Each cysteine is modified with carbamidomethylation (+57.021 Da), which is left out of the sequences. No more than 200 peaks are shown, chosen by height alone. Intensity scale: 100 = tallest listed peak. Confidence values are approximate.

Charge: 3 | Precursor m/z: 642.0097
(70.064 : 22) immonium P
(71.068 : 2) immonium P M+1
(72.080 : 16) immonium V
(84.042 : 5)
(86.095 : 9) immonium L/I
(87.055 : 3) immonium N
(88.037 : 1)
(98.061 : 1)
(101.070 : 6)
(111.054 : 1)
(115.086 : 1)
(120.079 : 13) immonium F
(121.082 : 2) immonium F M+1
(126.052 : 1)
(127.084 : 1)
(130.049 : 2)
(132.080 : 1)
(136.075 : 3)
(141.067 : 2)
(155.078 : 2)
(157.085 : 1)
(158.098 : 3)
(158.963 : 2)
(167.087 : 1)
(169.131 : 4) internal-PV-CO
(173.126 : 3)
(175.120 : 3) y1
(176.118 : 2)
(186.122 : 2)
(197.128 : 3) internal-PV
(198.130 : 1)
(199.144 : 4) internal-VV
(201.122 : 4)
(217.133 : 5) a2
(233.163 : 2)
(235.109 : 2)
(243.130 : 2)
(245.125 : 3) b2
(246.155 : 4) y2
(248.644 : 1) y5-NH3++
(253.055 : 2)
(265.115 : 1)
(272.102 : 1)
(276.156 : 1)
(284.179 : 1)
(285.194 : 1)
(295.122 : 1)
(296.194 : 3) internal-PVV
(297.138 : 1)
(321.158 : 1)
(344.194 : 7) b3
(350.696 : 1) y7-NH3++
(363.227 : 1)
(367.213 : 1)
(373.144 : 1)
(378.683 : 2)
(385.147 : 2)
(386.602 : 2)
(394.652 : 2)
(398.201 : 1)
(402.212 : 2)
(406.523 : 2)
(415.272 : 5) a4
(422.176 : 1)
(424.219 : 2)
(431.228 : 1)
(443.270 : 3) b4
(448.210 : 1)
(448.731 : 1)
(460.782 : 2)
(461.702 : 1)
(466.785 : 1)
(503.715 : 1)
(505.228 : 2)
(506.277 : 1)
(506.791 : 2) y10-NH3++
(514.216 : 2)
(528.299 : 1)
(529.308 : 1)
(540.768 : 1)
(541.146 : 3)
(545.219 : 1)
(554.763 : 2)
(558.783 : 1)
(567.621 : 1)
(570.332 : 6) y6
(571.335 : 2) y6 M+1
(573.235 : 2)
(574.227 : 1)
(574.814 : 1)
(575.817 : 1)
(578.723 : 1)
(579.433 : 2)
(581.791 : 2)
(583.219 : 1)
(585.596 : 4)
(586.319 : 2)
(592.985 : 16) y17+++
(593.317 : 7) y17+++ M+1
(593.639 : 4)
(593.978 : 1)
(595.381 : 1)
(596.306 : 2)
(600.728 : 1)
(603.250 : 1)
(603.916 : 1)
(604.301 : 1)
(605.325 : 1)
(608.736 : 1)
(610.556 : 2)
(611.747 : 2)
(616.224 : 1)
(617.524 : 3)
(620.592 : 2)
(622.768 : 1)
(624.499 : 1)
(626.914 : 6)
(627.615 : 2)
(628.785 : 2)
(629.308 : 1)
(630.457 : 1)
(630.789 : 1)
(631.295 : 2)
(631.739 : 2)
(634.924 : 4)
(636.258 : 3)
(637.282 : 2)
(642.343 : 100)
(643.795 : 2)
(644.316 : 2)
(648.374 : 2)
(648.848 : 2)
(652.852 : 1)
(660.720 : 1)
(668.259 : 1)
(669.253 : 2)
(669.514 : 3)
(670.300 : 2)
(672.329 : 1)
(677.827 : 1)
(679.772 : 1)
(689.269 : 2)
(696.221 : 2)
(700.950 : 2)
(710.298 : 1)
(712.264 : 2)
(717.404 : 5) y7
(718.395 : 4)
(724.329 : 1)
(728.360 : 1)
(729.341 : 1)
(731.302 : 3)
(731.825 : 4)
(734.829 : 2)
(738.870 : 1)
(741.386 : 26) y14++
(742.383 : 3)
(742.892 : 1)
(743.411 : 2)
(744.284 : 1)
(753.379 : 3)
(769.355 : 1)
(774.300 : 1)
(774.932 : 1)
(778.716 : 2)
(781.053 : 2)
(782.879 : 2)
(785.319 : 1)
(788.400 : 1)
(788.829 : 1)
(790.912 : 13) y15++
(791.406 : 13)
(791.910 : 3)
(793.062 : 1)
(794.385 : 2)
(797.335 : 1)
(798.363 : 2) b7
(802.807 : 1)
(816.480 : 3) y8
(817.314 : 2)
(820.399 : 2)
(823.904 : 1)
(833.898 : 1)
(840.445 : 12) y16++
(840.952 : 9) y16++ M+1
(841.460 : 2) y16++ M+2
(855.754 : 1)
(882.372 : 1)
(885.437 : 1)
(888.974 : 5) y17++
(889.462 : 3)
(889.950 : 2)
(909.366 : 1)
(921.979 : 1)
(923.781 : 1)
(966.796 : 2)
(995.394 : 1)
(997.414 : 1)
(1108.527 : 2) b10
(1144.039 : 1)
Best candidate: FPVVGEFPVNVFGGPLAR with a sodium ion in place of a proton (+21.982 Da); the site is not settled
How sure: probable, 90%
Protein: NAD(P)/FAD-dependent oxidoreductase (ndh, I3R533) | Measured neutral mass: 1923.007 Da

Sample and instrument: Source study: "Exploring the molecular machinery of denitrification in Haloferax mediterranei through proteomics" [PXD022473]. The sample is from Haloferax mediterranei ATCC 33500. Experimental condition: strain: R-4 (ATCC 33500); material: membrane fraction (detergent micelles); genotype: wild type; treatment: anaerobic with 50 mM nitrate (denitrifying); time: 6 days anaerobic incubation; medium: 20% salt water with 0.5% yeast extract; extract: Triton X-100 solubilised membrane proteins; method: reversed-phase peptide LC, positive ESI QTOF, Auto MS/MS. The digest was prepared with trypsin. The technique used to fragment the peptides was CID.